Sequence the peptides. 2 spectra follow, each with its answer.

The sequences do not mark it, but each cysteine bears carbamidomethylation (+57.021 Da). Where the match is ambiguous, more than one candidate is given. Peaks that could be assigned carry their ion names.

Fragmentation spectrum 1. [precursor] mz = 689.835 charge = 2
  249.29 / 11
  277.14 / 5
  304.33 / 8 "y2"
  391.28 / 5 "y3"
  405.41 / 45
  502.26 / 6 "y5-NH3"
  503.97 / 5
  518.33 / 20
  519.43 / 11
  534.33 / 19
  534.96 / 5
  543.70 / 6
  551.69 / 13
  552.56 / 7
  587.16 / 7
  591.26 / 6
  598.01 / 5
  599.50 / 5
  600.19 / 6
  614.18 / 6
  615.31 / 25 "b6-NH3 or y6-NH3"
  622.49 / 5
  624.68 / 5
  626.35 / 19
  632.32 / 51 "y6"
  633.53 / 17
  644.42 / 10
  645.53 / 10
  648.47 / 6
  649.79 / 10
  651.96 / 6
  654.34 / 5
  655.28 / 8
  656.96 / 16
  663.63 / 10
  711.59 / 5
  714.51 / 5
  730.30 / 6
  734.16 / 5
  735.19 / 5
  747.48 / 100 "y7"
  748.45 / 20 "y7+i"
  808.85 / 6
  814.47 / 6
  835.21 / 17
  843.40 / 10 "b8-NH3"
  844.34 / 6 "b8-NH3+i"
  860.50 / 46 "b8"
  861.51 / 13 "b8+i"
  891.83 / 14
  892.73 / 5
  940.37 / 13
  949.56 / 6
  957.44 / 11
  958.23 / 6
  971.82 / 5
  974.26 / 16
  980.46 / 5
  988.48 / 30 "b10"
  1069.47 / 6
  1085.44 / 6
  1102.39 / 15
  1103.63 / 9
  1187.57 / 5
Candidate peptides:
1) SSINMVDLAGSER - 0.90
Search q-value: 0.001
Protein: Kinesin-like protein KIF28 (Kif28, D3YXS5)
Position in protein: 253-265
Organism: Mus musculus
Neutral mass: 1377.655 Da

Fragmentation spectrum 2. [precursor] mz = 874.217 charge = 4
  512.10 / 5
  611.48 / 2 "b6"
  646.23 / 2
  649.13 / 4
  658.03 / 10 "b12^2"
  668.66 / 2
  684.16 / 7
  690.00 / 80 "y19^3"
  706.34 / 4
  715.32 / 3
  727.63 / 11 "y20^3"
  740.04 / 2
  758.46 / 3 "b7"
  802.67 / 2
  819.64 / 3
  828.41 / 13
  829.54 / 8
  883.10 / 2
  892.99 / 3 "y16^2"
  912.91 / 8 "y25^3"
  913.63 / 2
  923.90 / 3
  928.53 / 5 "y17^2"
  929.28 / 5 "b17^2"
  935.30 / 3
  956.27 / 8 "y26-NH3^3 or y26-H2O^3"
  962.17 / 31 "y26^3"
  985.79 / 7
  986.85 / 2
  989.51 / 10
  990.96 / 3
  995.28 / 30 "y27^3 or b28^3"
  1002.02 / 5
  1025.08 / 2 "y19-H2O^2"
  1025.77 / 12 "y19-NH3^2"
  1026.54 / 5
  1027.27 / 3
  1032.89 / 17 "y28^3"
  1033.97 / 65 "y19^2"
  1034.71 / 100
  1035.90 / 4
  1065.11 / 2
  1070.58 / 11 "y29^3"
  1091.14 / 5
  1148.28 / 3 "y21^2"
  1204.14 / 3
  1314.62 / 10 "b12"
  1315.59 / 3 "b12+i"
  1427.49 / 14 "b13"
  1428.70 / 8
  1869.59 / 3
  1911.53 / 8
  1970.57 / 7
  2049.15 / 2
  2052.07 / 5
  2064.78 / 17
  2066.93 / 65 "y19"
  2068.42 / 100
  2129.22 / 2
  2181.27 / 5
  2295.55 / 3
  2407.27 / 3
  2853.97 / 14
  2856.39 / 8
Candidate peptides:
1) DAVLLVFANKQDLPNAM[Oxidation]NAAEITDKLGLHSLR - 0.90
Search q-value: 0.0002
Neutral mass: 3492.839 Da

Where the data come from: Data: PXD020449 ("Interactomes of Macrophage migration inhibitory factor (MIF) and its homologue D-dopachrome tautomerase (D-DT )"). The origin of the sample is Mus musculus. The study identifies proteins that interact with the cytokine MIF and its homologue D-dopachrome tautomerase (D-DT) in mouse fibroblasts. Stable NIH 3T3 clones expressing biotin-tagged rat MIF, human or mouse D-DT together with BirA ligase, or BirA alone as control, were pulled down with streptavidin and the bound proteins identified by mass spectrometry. Streptavidin-agarose pull-down of biotin-tagged MIF or D-DT from cell lysates; SDS-PAGE, 12 gel slices per lane, tryptic in-gel digestion; LC-ESI-MS/MS on Q-TOF Ultima and LTQ Orbitrap XL; Mascot searches. Proteolytic enzyme: trypsin. Expect fragment mass errors of up to 0.5 m/z.